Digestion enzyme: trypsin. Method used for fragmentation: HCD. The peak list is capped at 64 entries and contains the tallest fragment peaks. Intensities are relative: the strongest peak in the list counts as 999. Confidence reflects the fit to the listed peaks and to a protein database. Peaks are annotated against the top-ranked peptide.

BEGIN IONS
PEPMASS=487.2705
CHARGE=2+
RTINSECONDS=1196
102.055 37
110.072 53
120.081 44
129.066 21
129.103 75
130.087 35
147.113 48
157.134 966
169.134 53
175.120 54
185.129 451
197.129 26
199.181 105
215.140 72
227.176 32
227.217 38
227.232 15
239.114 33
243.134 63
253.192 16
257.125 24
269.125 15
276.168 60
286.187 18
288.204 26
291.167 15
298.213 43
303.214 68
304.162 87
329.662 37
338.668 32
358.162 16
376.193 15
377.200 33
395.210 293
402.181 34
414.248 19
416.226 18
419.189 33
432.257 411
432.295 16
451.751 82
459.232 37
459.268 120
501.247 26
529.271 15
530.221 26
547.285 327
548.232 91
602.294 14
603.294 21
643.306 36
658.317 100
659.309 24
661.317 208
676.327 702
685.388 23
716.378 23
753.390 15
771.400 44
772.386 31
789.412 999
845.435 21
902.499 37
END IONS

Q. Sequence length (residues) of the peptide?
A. A total of 8 residues.

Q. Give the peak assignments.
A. y1 +K at 147.11, y2 +R at 303.21, y3 +E at 432.26, y4 +D at 547.29, y5 +E at 676.33, y5 2+ at 338.67, y6 +L at 789.41, y6 2+ at 395.21, y7 +L at 902.50, y7 2+ at 451.75, b2 +AL at 185.13, b3 +L at 298.21, y1-H2O at 129.10, y1-NH3 at 130.09, y2-NH3 at 286.19, y3-H2O at 414.25, y4-H2O at 529.27, y5-H2O at 658.32, y5-H2O 2+ at 329.66, y6-H2O at 771.40, y6-NH3 at 772.39, a2 at 157.13, internal-LL-CO at 199.18, internal-LE-CO at 215.14, internal-LL at 227.18, internal-LE at 243.13, internal-LED at 358.16, internal-EDER at 530.22, imm. E at 102.06

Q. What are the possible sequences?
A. ALLEDERK (high)

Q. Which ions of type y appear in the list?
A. y1, y2, y3, y4, y5, y6 and y7.

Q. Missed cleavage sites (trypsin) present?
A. 1, C-terminal to R7.

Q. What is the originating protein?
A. Moesin a (msna, Q66I42), residues 321 to 328.

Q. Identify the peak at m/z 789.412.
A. Assignment for m/z 789.412: y6, i.e. the last 6 residues (LEDERK), charge 1+.